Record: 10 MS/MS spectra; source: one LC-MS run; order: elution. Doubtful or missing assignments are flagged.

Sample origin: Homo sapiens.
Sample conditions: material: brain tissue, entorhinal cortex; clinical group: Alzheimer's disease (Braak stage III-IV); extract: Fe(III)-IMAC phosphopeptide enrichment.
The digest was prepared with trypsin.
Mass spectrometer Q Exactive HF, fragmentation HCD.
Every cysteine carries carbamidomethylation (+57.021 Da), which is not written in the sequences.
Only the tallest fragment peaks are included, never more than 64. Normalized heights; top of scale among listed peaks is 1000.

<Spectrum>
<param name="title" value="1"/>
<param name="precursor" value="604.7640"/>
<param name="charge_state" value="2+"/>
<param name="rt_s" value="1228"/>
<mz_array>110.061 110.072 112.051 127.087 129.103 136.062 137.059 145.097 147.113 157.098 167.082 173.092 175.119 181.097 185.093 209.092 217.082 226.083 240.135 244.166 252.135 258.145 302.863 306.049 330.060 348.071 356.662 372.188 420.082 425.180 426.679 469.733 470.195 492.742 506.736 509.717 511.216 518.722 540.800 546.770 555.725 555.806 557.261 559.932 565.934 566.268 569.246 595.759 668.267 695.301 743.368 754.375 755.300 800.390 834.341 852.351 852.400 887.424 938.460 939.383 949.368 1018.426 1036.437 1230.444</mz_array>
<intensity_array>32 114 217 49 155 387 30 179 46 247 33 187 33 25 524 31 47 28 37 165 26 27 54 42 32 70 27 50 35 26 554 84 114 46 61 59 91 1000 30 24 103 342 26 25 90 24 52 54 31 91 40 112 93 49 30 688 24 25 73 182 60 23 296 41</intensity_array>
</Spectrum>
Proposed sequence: ATPSPSNET[+79.9663]PK, firm, 99%
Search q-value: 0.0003; Protein match: Myristoylated alanine-rich C-kinase substrate (MARCKS, P29966); Order not shown by the fragments: N7-E8
Fragment annotation: [(147.11, "y1"), (244.17, "y2"), (425.18, "y3"), (668.27, "y5"), (755.30, "y6"), (852.35, "y7"), (426.68, "y7^2"), (939.38, "y8"), (470.20, "y8^2"), (1036.44, "y9"), (518.72, "y9^2"), (569.25, "y10^2"), (173.09, "b2"), (129.10, "y1-H2O"), (754.38, "y7-H3PO4"), (834.34, "y7-H2O"), (938.46, "y9-H3PO4"), (1018.43, "y9-H2O"), (469.73, "y9-H3PO4^2"), (509.72, "y9-H2O^2"), (252.14, "b3-H2O"), (145.10, "a2"), (595.76, "prec-H2O^2"), (157.10, "int PS-CO"), (167.08, "int PS-H2O"), (185.09, "int PS")]

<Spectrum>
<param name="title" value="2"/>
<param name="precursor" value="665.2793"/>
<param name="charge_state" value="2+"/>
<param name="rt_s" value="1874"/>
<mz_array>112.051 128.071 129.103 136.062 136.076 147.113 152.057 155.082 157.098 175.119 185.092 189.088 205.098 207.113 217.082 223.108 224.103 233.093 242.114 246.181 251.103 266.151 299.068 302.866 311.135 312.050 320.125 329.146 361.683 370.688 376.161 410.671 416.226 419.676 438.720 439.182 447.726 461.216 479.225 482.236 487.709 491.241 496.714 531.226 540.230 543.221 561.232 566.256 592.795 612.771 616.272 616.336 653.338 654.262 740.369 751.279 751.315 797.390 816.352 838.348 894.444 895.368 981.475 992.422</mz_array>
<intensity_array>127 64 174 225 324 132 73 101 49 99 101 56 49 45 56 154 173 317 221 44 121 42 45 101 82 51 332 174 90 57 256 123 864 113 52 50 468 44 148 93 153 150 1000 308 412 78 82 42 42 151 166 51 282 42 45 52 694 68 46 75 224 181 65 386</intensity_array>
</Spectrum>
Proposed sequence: YSSPGSPGT[+79.9663]PGSR, firm, 98%
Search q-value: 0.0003; Protein match: Microtubule-associated protein tau (MAPT, P10636); Order not shown by the fragments: Y1-S2, G8-T9, P10-S12
Fragment annotation: [(175.12, "y1"), (416.23, "y4"), (654.26, "y6"), (751.32, "y7"), (376.16, "y7^2"), (838.35, "y8"), (419.68, "y8^2"), (895.37, "y9"), (992.42, "y10"), (496.71, "y10^2"), (540.23, "y11^2"), (251.10, "b2"), (653.34, "y7-H3PO4"), (740.37, "y8-H3PO4"), (370.69, "y8-H3PO4^2"), (410.67, "y8-H2O^2"), (797.39, "y9-H3PO4"), (439.18, "y9-H2O^2"), (894.44, "y10-H3PO4"), (447.73, "y10-H3PO4^2"), (487.71, "y10-H2O^2"), (981.48, "y11-H3PO4"), (491.24, "y11-H3PO4^2"), (531.23, "y11-H2O^2"), (233.09, "b2-H2O"), (320.13, "b3-H2O"), (561.23, "b6-H2O"), (816.35, "b9-H3PO4"), (223.11, "a2"), (155.08, "int PG"), (157.10, "int SP-CO"), (185.09, "int SP"), (224.10, "int SPG-H2O"), (242.11, "int SPG"), (329.15, "int SSPG"), (136.08, "immonium Y")]

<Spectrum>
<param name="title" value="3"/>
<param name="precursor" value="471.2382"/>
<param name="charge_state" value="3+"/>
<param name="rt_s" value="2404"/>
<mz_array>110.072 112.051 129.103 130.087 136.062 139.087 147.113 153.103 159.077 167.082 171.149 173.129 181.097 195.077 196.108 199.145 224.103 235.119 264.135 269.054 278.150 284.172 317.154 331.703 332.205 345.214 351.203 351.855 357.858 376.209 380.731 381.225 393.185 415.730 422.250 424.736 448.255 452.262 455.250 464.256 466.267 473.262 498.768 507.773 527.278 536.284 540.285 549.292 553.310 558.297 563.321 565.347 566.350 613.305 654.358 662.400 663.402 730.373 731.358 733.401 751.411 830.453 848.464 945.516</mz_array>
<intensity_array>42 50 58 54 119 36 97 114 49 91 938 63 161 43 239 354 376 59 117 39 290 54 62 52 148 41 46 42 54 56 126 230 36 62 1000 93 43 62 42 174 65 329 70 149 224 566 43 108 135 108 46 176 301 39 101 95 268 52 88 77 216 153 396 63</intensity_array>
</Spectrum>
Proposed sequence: VVTS[+79.9663]PPPTTAPHK, firm, 98%
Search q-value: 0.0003; Protein match: Alpha-adducin (ADD1, P35611); Order not shown by the fragments: T3-S4
Fragment annotation: [(147.11, "y1"), (284.17, "y2"), (381.23, "y3"), (452.26, "y4"), (553.31, "y5"), (654.36, "y6"), (751.41, "y7"), (376.21, "y7^2"), (848.46, "y8"), (424.74, "y8^2"), (945.52, "y9"), (473.26, "y9^2"), (199.15, "b2"), (129.10, "y1-H2O"), (130.09, "y1-NH3"), (536.28, "y5-NH3"), (733.40, "y7-H2O"), (830.45, "y8-H2O"), (415.73, "y8-H2O^2"), (464.26, "y9-H2O^2"), (507.77, "y10-H3PO4^2"), (558.30, "y11-H3PO4^2"), (466.27, "b5-H3PO4"), (563.32, "b6-H3PO4"), (171.15, "a2"), (235.12, "int PH"), (269.05, "int TS[+79.9663]"), (110.07, "immonium H")]

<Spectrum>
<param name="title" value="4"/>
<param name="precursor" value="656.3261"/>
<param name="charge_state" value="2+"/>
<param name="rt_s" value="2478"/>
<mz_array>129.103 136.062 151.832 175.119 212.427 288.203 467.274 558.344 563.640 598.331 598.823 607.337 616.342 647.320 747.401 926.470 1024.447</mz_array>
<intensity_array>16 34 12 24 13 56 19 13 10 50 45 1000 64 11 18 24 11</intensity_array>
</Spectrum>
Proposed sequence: RQLS[+79.9663]SGVSEIR, fair, 75%
Fragment annotation: [(175.12, "y1"), (288.20, "y2"), (747.40, "y7"), (1024.45, "b9"), (467.27, "b4-H3PO4"), (926.47, "b9-H3PO4"), (607.34, "prec-H3PO4^2"), (647.32, "prec-H2O^2")]

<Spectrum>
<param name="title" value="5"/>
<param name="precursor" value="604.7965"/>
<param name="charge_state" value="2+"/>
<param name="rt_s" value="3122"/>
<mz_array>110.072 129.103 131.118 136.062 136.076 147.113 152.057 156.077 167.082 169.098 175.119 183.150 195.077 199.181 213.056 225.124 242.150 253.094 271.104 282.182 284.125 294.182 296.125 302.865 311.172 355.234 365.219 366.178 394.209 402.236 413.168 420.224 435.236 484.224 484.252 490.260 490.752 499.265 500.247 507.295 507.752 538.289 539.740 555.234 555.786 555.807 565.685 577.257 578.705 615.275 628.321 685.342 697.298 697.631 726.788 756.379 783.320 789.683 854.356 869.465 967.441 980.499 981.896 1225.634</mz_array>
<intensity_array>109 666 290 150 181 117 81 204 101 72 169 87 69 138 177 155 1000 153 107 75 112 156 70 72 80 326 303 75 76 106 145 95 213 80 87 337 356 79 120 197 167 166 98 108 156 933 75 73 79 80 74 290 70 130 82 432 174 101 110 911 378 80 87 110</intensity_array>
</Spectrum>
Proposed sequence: IQLAGHAGS[+79.9663]FK, firm, 99%
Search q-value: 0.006; Protein match: Inositol-trisphosphate 3-kinase B (ITPKB, P27987); Order not shown by the fragments: I1-Q2, G5-S9
Fragment annotation: [(147.11, "y1"), (294.18, "y2"), (783.32, "y7"), (854.36, "y8"), (967.44, "y9"), (484.22, "y9^2"), (242.15, "b2"), (355.23, "b3"), (129.10, "y1-H2O"), (420.22, "y4-H3PO4"), (628.32, "y6-H3PO4"), (685.34, "y7-H3PO4"), (756.38, "y8-H3PO4"), (869.47, "y9-H3PO4"), (435.24, "y9-H3PO4^2"), (499.27, "y10-H3PO4^2"), (539.74, "y10-NH3^2"), (225.12, "b2-NH3"), (555.81, "prec-H3PO4^2"), (110.07, "immonium H")]

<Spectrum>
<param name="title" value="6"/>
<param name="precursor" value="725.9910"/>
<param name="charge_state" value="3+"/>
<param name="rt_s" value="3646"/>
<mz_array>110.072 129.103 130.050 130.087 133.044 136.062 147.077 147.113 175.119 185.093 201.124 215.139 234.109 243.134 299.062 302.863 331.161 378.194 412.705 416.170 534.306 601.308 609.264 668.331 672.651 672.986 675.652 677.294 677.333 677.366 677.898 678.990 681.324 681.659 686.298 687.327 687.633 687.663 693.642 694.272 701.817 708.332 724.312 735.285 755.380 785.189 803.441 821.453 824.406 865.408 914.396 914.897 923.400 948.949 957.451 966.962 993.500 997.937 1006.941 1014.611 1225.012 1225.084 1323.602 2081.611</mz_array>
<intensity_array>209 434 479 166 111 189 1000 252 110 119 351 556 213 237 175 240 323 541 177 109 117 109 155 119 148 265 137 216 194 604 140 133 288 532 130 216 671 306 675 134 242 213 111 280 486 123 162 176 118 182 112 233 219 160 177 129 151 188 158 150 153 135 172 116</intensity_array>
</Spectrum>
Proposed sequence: EILSHLQGDCTS[+79.9663]PGRNPSQ, firm, 98%
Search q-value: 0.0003; Protein match: Sialidase-3 (NEU3, Q9UQ49); Order not shown by the fragments: E1-I2, L3-Q7, G8-D9, C10-S12, P13-G14, R15-N16
Fragment annotation: [(147.08, "y1"), (234.11, "y2"), (331.16, "y3"), (601.31, "y5"), (755.38, "y7"), (378.19, "y7^2"), (243.13, "b2"), (821.45, "b7"), (993.50, "b9"), (923.40, "b16^2"), (130.05, "y1-NH3"), (824.41, "y8-H3PO4"), (412.71, "y8-H3PO4^2"), (803.44, "b7-H2O"), (1323.60, "b12-H3PO4"), (914.40, "b16-H2O^2"), (914.90, "b16-NH3^2"), (1006.94, "b18-NH3^2"), (215.14, "a2"), (110.07, "immonium H"), (133.04, "immonium C(cam)")]

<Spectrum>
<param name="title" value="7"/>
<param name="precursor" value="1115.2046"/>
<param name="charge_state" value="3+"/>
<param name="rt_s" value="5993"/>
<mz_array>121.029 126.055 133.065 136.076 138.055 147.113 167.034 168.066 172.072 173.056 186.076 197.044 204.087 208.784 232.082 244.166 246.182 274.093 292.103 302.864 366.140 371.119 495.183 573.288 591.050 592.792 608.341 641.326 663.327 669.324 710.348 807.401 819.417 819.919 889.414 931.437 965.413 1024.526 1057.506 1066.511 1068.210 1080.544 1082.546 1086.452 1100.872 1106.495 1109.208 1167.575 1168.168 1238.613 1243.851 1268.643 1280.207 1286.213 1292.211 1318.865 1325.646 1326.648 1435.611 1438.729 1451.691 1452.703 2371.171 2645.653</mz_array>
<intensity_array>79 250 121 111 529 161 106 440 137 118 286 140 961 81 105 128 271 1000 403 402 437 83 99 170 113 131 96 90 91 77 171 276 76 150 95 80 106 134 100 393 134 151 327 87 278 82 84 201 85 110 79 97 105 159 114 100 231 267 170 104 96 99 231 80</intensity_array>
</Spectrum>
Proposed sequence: LPSGSGAAS[+79.9663]PTGSAVDIRAGAISASGPELQGAGHSK as its M+2 isotope, fair, 75%; LPSGSGAASPTGS[+79.9663]AVDIRAGAISASGPELQGAGHSK as its M+2 isotope, speculative, 10%
Protein match: Neuroblast differentiation-associated protein AHNAK (AHNAK, Q09666)
Fragment annotation under the best match: [(147.11, "y1"), (1080.54, "y11"), (1167.58, "y12"), (1238.61, "y13"), (1325.65, "y14"), (663.33, "y14^2"), (1438.73, "y15"), (819.42, "y18^2"), (641.33, "b8"), (1435.61, "b16"), (710.35, "b9-H3PO4"), (807.40, "b10-H3PO4"), (1082.55, "b25-H3PO4^2"), (819.92, "y18^2 iso1"), (1326.65, "y14 iso1")]

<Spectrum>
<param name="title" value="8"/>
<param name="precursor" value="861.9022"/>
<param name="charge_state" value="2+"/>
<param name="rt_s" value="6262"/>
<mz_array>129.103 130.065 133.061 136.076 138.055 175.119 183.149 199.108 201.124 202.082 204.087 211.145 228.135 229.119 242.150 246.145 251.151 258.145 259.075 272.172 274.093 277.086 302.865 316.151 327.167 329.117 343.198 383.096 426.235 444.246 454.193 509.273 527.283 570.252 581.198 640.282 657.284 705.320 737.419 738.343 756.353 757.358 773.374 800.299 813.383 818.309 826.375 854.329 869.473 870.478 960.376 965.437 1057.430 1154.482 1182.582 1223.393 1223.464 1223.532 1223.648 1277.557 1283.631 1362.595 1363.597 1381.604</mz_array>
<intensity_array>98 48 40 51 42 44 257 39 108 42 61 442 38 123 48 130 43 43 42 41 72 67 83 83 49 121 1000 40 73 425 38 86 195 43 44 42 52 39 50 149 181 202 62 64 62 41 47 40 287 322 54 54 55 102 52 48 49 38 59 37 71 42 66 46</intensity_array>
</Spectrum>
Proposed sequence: SNT[+79.9663]PTSSVPSAAVTPLN, good, 90%; S[+79.9663]NTPTSSVPSAAVTPLN, speculative, 5%
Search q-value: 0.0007; Protein match: C-Jun-amino-terminal kinase-interacting protein 3 (MAPK8IP3, Q9UPT6); Order not shown by the fragments: S1-N2, P4-T5, S6-V8, P9-V13
Fragment annotation under the best match: [(133.06, "y1"), (246.15, "y2"), (343.20, "y3"), (444.25, "y4"), (869.47, "y9"), (202.08, "b2"), (383.10, "b3"), (581.20, "b5"), (854.33, "b8"), (228.14, "y2-H2O"), (229.12, "y2-NH3"), (426.24, "y4-H2O"), (570.25, "b6-H3PO4"), (657.28, "b7-H3PO4"), (756.35, "b8-H3PO4"), (1362.60, "b14-H2O"), (242.15, "int AAV"), (327.17, "int PSAA"), (527.28, "int PSAAVT"), (1363.60, "b14-H2O iso1")]

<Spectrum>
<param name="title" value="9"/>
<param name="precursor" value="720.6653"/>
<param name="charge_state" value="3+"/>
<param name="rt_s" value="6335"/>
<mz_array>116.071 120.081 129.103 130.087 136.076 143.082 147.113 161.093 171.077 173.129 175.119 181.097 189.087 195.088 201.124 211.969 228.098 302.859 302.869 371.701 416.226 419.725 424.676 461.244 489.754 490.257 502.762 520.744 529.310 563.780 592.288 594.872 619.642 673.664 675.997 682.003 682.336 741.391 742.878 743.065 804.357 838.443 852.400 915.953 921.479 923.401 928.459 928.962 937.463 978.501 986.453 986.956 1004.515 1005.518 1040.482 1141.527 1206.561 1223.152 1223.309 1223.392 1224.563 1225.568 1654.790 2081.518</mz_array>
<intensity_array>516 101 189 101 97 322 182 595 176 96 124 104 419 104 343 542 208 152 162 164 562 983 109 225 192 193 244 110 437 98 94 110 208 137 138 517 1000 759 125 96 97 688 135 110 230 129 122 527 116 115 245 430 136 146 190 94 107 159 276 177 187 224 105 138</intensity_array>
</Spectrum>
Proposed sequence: STGSDLGHWVTT[+79.9663]PPDIPGSR, good, 90%
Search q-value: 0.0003; Protein match: Mitochondrial outer membrane protein SLC25A46 (SLC25A46, Q96AG3); Order not shown by the fragments: S1-T2, G3-V10, P14-D15, P17-S19
Fragment annotation: [(175.12, "y1"), (416.23, "y4"), (529.31, "y5"), (741.39, "y7"), (838.44, "y8"), (419.73, "y8^2"), (986.45, "y18^2"), (189.09, "b2"), (1040.48, "b10"), (520.74, "b10^2"), (1141.53, "b11"), (921.48, "y9-H3PO4"), (461.24, "y9-H3PO4^2"), (937.46, "y18-H3PO4^2"), (171.08, "b2-H2O"), (228.10, "b3-H2O"), (923.40, "b9-H2O"), (1224.56, "b12-H3PO4"), (161.09, "a2"), (173.13, "int VT-CO"), (195.09, "int GH"), (201.12, "int VT"), (986.96, "y18^2 iso1"), (1225.57, "b12-H3PO4 iso1")]

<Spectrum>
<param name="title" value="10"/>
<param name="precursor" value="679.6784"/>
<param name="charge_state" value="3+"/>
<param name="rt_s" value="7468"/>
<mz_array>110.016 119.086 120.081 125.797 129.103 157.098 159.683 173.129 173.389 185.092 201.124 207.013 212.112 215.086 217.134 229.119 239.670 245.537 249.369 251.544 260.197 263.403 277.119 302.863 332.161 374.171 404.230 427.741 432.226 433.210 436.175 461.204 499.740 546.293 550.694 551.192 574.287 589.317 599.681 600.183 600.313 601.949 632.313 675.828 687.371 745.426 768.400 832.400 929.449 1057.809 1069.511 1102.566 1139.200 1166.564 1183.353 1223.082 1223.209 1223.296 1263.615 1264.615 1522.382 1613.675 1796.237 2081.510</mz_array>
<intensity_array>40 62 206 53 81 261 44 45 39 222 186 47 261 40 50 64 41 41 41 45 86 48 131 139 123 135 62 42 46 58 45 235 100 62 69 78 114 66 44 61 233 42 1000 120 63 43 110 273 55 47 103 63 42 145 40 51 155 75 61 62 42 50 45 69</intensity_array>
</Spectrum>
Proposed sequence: SPFEIISPPAS[-18.0106]PPEM[+15.9949]VGQR, good, 90%
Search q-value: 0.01; Protein match: Microtubule-associated protein 1A (MAP1A, P78559); Order not shown by the fragments: S1-P2, P13-R19
Fragment annotation: [(832.40, "y7"), (929.45, "y8"), (499.74, "y9^2"), (1069.51, "y10"), (1166.56, "y11"), (1263.62, "y12"), (632.31, "y12^2"), (675.83, "y13^2"), (185.09, "b2"), (332.16, "b3"), (461.20, "b4"), (574.29, "b5"), (687.37, "b6"), (768.40, "y7-CH4SO"), (1102.57, "y11-CH4SO"), (600.31, "y12-CH4SO^2"), (157.10, "a2"), (433.21, "a4"), (546.29, "a5"), (173.13, "int IS-CO"), (201.12, "int IS"), (277.12, "int FE"), (374.17, "int PFE"), (432.23, "int PPAS[-18.0106]P"), (120.08, "immonium F"), (1264.62, "y12 iso1")]